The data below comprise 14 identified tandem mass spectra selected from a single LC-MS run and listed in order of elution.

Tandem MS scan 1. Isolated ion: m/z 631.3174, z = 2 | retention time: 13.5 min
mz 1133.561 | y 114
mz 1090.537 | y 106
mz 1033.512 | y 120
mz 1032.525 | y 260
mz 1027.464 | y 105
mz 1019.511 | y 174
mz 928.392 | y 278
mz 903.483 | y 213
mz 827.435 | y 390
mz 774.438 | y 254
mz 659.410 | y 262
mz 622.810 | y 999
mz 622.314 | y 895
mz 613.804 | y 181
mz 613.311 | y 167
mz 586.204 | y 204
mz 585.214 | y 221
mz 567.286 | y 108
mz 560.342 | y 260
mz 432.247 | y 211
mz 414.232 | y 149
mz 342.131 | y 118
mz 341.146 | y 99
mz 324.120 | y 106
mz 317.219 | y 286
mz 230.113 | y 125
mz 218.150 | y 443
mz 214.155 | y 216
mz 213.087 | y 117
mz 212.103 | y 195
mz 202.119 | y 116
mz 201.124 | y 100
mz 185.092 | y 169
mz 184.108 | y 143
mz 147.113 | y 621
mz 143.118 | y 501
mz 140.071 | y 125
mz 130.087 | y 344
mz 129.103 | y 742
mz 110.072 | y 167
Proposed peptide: QTEEDVKDVAK (0.99)
Calculated monoisotopic mass: 1260.6198 Da; Species: Tenebrio molitor; Measured neutral mass: 1260.620 Da; Order not shown by the fragments: none
Labelled peaks: [(129.103, "y1-H2O"), (130.087, "y1-NH3"), (147.113, "y1"), (201.124, "y2-NH3"), (202.119, "a2"), (212.103, "b2-H2O"), (213.087, "b2-NH3"), (218.150, "y2"), (230.113, "b2"), (317.219, "y3"), (341.146, "b3-H2O"), (342.131, "b3-NH3"), (414.232, "y4-H2O"), (432.247, "y4"), (560.342, "y5"), (567.286, "y10++"), (585.214, "b5-H2O"), (586.204, "b5-NH3"), (622.314, "parent-H2O++"), (622.810, "parent-NH3++"), (659.410, "y6"), (774.438, "y7"), (903.483, "y8"), (928.392, "b8-NH3"), (1027.464, "b9-NH3"), (1032.525, "y9"), (1133.561, "y10")]

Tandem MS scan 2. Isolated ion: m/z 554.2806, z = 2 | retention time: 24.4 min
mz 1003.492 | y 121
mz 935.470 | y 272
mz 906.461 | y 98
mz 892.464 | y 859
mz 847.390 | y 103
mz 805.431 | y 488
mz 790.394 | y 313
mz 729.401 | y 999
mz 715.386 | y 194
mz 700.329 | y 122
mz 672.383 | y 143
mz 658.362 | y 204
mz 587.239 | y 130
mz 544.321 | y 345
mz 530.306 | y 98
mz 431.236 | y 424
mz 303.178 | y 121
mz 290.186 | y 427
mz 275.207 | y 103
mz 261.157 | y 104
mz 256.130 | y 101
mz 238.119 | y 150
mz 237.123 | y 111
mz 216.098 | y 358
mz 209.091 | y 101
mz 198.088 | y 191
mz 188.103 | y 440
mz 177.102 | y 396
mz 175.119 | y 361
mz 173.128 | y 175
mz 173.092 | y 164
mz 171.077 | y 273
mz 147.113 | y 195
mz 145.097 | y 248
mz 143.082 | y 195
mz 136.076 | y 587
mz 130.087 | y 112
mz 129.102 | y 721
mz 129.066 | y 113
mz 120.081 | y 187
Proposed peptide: NTYGQLGAQR (0.99)
Calculated monoisotopic mass: 1106.5469 Da; Species: Tenebrio molitor; Measured neutral mass: 1106.547 Da; Order not shown by the fragments: N1-T2, G7-A8
Labelled peaks: [(129.066, "internal-GA"), (136.076, "Y immonium"), (175.119, "y1"), (188.103, "a2"), (198.088, "b2-H2O"), (216.098, "b2"), (303.178, "y2"), (431.236, "y4"), (544.321, "y5"), (672.383, "y6"), (729.401, "y7"), (892.464, "y8")]

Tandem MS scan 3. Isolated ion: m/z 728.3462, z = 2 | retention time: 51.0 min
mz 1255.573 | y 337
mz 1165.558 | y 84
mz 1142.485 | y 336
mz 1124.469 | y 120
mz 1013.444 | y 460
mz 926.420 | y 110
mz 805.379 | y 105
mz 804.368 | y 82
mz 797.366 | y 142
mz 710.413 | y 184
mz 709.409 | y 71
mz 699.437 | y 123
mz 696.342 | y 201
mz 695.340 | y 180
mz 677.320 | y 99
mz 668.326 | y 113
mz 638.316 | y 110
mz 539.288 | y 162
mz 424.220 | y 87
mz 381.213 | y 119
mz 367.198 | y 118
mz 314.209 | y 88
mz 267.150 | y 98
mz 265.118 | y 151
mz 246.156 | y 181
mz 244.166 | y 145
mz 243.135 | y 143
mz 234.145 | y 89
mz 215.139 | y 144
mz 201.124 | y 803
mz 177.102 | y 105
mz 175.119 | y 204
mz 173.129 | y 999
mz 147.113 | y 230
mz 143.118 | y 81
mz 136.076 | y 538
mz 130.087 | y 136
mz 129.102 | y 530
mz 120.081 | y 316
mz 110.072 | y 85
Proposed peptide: TVIESEEEGTFSK (0.99)
Calculated monoisotopic mass: 1454.6777 Da; Species: Tenebrio molitor; Measured neutral mass: 1454.678 Da; Order not shown by the fragments: T1-V2, G9-T10
Labelled peaks: [(120.081, "F immonium"), (129.102, "y1-H2O"), (130.087, "y1-NH3"), (147.113, "y1"), (173.129, "a2"), (201.124, "b2"), (215.139, "internal-IE-CO"), (234.145, "y2"), (243.135, "internal-IE"), (314.209, "b3"), (381.213, "y3"), (539.288, "y5"), (668.326, "y6"), (797.366, "y7"), (926.420, "y8"), (1013.444, "y9"), (1124.469, "y10-H2O"), (1142.485, "y10"), (1255.573, "y11")]

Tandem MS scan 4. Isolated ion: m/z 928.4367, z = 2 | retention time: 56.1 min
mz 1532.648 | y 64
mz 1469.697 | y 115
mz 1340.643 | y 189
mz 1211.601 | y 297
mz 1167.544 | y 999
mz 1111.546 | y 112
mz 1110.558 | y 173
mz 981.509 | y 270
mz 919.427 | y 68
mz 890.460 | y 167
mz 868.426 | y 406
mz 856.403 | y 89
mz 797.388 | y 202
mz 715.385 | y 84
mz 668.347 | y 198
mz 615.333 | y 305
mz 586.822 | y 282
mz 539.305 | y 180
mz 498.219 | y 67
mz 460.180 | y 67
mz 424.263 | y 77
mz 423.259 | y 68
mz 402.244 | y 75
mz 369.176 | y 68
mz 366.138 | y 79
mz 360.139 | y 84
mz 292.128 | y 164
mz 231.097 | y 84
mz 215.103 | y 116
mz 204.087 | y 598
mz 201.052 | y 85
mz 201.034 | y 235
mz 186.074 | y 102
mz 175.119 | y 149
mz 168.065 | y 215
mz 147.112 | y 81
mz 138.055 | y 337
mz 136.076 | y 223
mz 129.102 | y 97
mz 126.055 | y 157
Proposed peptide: VDATEETELAEEHQVR (0.99)
Calculated monoisotopic mass: 1854.8595 Da; Species: Tenebrio molitor; Measured neutral mass: 1854.859 Da; Order not shown by the fragments: V1-D2, A3-T4, Q14-V15
Labelled peaks: [(175.119, "y1"), (215.103, "b2"), (360.139, "internal-TEE"), (369.176, "b4-H2O"), (402.244, "y3"), (498.219, "b5-H2O"), (539.305, "y4"), (668.347, "y5"), (797.388, "y6"), (868.426, "y7"), (919.427, "parent-H2O++"), (981.509, "y8"), (1110.558, "y9"), (1211.601, "y10"), (1340.643, "y11"), (1469.697, "y12")]

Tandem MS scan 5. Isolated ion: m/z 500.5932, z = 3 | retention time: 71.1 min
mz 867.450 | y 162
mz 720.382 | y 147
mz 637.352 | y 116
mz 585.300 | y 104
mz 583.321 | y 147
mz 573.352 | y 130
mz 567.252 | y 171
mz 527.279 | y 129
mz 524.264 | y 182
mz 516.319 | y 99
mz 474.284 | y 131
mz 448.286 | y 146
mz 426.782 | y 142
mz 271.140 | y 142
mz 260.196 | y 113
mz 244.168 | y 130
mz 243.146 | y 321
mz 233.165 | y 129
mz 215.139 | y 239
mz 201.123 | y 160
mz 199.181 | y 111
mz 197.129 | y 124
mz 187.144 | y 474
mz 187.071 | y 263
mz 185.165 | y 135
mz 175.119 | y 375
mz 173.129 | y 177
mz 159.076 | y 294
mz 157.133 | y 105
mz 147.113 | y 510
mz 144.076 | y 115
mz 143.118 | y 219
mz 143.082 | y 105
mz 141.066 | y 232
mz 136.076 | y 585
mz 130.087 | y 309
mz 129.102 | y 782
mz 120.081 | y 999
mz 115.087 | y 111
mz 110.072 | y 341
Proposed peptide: GEIFSVFHGEHLK (0.99)
Calculated monoisotopic mass: 1498.7569 Da; Measured neutral mass: 1498.758 Da; Order not shown by the fragments: G1-E2, I3-F4, S5-V6, G9-H11
Labelled peaks: [(110.072, "H immonium"), (120.081, "F immonium"), (129.102, "y1-H2O"), (130.087, "y1-NH3"), (147.113, "y1"), (159.076, "a2"), (187.071, "b2"), (260.196, "y2"), (527.279, "y9++"), (583.321, "y5"), (720.382, "y6"), (867.450, "y7")]

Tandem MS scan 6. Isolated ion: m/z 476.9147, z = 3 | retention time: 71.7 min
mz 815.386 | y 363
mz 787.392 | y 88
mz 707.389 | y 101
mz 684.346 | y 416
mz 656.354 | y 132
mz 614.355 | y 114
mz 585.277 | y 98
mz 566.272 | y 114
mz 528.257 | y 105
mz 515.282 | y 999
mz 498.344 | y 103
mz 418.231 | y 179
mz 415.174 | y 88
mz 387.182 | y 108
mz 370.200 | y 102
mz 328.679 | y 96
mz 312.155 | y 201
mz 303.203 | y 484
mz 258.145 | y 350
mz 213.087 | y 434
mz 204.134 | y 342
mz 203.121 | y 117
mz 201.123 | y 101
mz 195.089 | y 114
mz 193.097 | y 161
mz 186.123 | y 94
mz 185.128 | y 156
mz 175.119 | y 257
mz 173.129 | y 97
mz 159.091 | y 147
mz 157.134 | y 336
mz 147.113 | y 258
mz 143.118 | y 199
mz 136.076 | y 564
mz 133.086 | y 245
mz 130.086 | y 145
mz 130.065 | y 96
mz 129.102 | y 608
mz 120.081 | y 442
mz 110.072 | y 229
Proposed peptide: GYGHIGVMVPDVGK (0.99)
Calculated monoisotopic mass: 1427.7231 Da; Species: Tenebrio molitor; Measured neutral mass: 1427.722 Da; Order not shown by the fragments: G1-H4
Labelled peaks: [(110.072, "H immonium"), (129.102, "y1-H2O"), (130.086, "y1-NH3"), (136.076, "Y immonium"), (147.113, "y1"), (186.123, "y2-H2O"), (193.097, "a2"), (195.089, "internal-GH"), (204.134, "y2"), (213.087, "internal-PD"), (258.145, "y5++"), (303.203, "y3"), (312.155, "internal-VPD"), (415.174, "b4"), (418.231, "y4"), (515.282, "y5"), (528.257, "b5"), (585.277, "b6"), (614.355, "y6"), (656.354, "a7"), (684.346, "b7"), (787.392, "a8"), (815.386, "b8")]

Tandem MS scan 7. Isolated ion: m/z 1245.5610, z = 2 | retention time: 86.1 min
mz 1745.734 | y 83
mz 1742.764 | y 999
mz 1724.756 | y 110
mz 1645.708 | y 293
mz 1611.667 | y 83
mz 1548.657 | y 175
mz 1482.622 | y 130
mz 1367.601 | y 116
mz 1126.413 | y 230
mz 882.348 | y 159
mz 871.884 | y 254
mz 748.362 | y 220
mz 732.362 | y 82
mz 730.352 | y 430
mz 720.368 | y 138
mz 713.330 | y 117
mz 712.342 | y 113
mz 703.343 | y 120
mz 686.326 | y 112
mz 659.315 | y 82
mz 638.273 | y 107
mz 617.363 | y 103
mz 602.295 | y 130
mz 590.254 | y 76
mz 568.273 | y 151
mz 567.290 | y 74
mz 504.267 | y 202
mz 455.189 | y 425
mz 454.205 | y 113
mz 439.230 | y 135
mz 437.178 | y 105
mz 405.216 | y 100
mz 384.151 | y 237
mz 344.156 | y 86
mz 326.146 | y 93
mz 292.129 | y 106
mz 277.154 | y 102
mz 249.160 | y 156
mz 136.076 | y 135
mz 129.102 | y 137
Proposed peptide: LYQGTGGAPPPSSGDEDEDLKDEL (0.90)
Calculated monoisotopic mass: 2489.1082 Da; Species: Tenebrio molitor; Measured neutral mass: 2489.107 Da; Order not shown by the fragments: L1-Y2, G4-A8, P11-L20, K21-L24
Labelled peaks: [(136.076, "Y immonium"), (249.160, "a2"), (277.154, "b2"), (292.129, "internal-YQ"), (344.156, "internal-QGTG"), (405.216, "b3"), (504.267, "y4"), (602.295, "b6-H2O"), (659.315, "b7-H2O"), (720.368, "a8"), (730.352, "b8-H2O"), (748.362, "b8"), (871.884, "y16++"), (1548.657, "y14"), (1645.708, "y15"), (1724.756, "y16-H2O"), (1742.764, "y16")]

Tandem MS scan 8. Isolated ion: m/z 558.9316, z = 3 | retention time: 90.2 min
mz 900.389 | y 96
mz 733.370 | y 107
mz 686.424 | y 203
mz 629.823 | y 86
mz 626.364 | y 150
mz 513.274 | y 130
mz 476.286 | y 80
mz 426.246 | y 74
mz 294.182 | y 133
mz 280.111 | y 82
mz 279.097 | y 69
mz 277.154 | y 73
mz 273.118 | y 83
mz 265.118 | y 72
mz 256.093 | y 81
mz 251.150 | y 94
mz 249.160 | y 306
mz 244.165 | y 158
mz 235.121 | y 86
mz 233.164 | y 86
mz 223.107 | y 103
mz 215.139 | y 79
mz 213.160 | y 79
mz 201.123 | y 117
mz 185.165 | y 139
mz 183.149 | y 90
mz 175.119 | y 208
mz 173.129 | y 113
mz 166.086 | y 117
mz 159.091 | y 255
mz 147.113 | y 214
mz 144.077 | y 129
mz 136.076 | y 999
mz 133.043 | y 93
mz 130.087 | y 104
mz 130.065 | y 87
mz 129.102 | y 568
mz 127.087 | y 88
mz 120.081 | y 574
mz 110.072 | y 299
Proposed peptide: LYDDGSYKPHIYGF (0.90)
Calculated monoisotopic mass: 1673.7726 Da; Species: Tenebrio molitor; Measured neutral mass: 1673.773 Da; Order not shown by the fragments: L1-Y2, D3-K8, P9-Y12
Labelled peaks: [(110.072, "H immonium"), (120.081, "F immonium"), (136.076, "Y immonium"), (166.086, "y1"), (223.107, "y2"), (249.160, "a2"), (277.154, "b2"), (733.370, "y6")]

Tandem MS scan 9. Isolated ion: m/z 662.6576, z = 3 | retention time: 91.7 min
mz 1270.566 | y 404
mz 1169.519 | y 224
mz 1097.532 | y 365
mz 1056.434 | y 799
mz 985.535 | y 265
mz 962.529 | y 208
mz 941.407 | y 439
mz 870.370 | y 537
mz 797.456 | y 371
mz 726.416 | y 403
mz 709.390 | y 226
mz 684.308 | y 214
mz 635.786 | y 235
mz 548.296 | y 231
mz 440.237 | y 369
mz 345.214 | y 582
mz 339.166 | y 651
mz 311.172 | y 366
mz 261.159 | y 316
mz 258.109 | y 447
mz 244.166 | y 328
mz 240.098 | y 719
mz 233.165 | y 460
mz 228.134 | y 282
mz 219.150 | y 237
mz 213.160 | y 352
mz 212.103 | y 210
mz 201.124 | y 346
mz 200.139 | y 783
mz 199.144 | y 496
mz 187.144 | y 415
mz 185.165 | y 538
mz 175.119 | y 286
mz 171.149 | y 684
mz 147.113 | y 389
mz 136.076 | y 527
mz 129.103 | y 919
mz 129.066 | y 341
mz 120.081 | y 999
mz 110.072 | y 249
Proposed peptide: EQVLFVTIDAGEEDHQR (0.99)
Calculated monoisotopic mass: 1984.9490 Da; Species: Tenebrio molitor; Measured neutral mass: 1984.951 Da; Order not shown by the fragments: E1-Q2, V3-V6, G11-E12, E13-D14, H15-Q16
Labelled peaks: [(110.072, "H immonium"), (120.081, "F immonium"), (175.119, "y1"), (240.098, "b2-H2O"), (258.109, "b2"), (339.166, "b3-H2O"), (440.237, "y3"), (635.786, "y11++"), (684.308, "y5"), (870.370, "y7"), (941.407, "y8"), (1056.434, "y9"), (1169.519, "y10"), (1270.566, "y11")]

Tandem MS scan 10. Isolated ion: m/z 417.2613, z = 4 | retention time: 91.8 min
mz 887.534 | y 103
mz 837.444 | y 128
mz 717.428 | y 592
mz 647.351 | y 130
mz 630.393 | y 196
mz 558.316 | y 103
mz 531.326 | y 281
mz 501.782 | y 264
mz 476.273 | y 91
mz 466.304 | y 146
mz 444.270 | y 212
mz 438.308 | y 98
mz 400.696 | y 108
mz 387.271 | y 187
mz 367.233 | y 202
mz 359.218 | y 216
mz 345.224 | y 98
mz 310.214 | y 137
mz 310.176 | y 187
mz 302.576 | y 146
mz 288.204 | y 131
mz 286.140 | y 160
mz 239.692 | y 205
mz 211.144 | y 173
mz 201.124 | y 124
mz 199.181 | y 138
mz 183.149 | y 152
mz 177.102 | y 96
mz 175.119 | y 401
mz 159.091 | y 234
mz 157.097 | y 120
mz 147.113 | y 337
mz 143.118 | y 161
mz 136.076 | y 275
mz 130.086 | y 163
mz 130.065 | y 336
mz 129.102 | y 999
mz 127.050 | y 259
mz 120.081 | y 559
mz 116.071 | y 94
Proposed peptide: IKPLVLDGLSVDKLR (0.98)
Calculated monoisotopic mass: 1665.0189 Da; Species: Tenebrio molitor; Measured neutral mass: 1665.016 Da; Order not shown by the fragments: I1-L6, G8-L9, D12-K13
Labelled peaks: [(175.119, "y1"), (286.140, "internal-LDG"), (288.204, "y2"), (310.214, "internal-PLV"), (359.218, "y6++"), (438.308, "internal-KPLV"), (444.270, "y8++"), (466.304, "b9-H2O++"), (501.782, "y9++"), (531.326, "y4"), (630.393, "y5"), (717.428, "y6"), (887.534, "y8")]

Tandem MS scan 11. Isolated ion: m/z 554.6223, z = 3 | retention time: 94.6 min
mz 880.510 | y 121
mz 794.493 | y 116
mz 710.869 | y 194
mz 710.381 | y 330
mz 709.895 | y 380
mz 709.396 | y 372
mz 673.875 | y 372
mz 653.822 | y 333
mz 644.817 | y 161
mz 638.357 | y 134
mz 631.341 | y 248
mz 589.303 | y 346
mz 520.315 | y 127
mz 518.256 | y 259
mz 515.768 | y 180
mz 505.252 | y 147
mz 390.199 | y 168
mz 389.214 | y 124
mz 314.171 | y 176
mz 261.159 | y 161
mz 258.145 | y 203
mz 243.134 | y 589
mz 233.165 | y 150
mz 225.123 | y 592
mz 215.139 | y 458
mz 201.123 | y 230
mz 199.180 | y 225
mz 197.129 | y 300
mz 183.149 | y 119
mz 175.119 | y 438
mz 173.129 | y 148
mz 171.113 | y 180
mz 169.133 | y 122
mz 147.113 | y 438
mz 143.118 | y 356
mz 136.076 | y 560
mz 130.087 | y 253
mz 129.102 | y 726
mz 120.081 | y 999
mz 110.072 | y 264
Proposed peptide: ELIEFIQDDDRLR (0.90)
Calculated monoisotopic mass: 1660.8420 Da; Species: Tenebrio molitor; Measured neutral mass: 1660.845 Da; Order not shown by the fragments: E1-L2, I6-L12
Labelled peaks: [(120.081, "F immonium"), (175.119, "y1"), (215.139, "a2"), (225.123, "b2-H2O"), (243.134, "b2"), (515.768, "y8++"), (589.303, "y9++"), (644.817, "y10-H2O++"), (653.822, "y10++")]

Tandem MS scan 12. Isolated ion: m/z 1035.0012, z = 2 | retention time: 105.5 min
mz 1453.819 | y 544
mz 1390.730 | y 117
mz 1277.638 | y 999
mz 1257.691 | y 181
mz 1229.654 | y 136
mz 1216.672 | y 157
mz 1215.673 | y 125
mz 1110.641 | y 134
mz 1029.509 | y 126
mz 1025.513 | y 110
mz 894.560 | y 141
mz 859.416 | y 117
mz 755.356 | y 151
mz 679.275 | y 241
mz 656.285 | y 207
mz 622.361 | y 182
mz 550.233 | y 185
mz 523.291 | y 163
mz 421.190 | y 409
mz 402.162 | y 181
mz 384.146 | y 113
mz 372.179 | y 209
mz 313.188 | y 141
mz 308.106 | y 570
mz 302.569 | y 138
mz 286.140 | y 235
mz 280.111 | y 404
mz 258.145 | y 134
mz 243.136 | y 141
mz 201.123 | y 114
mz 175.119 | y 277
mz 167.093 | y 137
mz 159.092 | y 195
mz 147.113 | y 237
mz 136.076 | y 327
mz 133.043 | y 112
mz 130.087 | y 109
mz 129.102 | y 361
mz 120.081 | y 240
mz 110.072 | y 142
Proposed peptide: C(cam)FIEEIPDETNVVVNYK (0.99)
Calculated monoisotopic mass: 2067.9823 Da; Species: Tenebrio molitor; Measured neutral mass: 2067.988 Da; Order not shown by the fragments: C1-F2, P7-V12, V14-Y16
Labelled peaks: [(120.081, "F immonium"), (129.102, "y1-H2O"), (130.087, "y1-NH3"), (133.043, "a1"), (136.076, "Y immonium"), (147.113, "y1"), (243.136, "internal-IE"), (280.111, "a2"), (308.106, "b2"), (313.188, "internal-NVV"), (372.179, "internal-IEE"), (421.190, "b3"), (523.291, "y4"), (550.233, "b4"), (622.361, "y5"), (656.285, "internal-PDETNV"), (679.275, "b5"), (1277.638, "y11"), (1390.730, "y12")]

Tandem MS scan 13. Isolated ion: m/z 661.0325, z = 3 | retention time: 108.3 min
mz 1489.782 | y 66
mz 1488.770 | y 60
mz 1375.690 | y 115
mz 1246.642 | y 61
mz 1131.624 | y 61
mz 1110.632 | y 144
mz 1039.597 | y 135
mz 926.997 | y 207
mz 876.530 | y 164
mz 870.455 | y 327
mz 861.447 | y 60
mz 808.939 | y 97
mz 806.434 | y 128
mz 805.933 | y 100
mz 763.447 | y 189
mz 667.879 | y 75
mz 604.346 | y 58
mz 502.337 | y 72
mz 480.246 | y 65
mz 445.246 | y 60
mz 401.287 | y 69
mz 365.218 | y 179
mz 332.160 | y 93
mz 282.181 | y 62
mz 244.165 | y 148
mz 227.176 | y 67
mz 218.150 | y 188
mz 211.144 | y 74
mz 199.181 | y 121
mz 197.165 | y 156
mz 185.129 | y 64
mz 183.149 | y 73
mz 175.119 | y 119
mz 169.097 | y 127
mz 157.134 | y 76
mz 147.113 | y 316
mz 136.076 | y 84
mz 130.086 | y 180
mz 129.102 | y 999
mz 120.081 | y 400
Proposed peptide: KIEFELRPFVIEDFAK (0.99)
Calculated monoisotopic mass: 1980.0720 Da; Species: Tenebrio molitor; Measured neutral mass: 1980.076 Da; Order not shown by the fragments: F4-E5, L6-E12
Labelled peaks: [(120.081, "F immonium"), (129.102, "y1-H2O"), (130.086, "y1-NH3"), (147.113, "y1"), (218.150, "y2"), (365.218, "y3"), (480.246, "y4"), (667.879, "y11++"), (805.933, "y13++"), (806.434, "y13++ M+1"), (808.939, "b13++"), (861.447, "y14-H2O++"), (870.455, "y14++"), (926.997, "y15++")]

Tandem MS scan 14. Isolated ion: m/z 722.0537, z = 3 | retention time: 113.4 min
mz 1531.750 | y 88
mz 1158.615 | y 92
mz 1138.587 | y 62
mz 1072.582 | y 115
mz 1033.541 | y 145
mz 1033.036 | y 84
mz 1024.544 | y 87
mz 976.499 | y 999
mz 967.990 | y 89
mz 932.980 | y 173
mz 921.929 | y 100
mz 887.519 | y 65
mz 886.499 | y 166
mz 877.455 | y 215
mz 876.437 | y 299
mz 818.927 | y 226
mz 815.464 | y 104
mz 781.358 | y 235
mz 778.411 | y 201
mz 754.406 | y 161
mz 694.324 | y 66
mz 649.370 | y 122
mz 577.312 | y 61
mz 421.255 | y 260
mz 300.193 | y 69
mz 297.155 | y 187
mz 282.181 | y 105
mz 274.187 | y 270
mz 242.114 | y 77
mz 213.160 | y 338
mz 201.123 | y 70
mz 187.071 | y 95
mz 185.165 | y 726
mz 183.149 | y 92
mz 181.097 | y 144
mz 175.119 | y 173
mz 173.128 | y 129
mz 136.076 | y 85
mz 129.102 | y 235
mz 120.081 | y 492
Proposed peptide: VLSIDENRVNFVELDVFR (0.99)
Calculated monoisotopic mass: 2163.1324 Da; Species: Tenebrio molitor; Measured neutral mass: 2163.139 Da; Order not shown by the fragments: N7-V9, F11-V12, L14-D15, V16-F17
Labelled peaks: [(120.081, "F immonium"), (173.128, "internal-LS-CO"), (175.119, "y1"), (185.165, "a2"), (201.123, "internal-LS"), (213.160, "b2"), (282.181, "b3-H2O"), (300.193, "b3"), (421.255, "y3"), (649.370, "y5"), (754.406, "y12++"), (778.411, "y6"), (818.927, "y13++"), (876.437, "y14++"), (932.980, "y15++"), (967.990, "y16-NH3++"), (976.499, "y16++"), (1024.544, "y8"), (1033.036, "y17++"), (1033.541, "y17++ M+1"), (1138.587, "y9")]

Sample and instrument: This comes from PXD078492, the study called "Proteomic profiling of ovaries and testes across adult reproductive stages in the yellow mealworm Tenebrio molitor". The analysed material came from Tenebrio molitor. The sample: material: ovary; time: 1 days post-eclosion. Digested with trypsin. Instrument used: Q Exactive HF. Fragmentation used: HCD.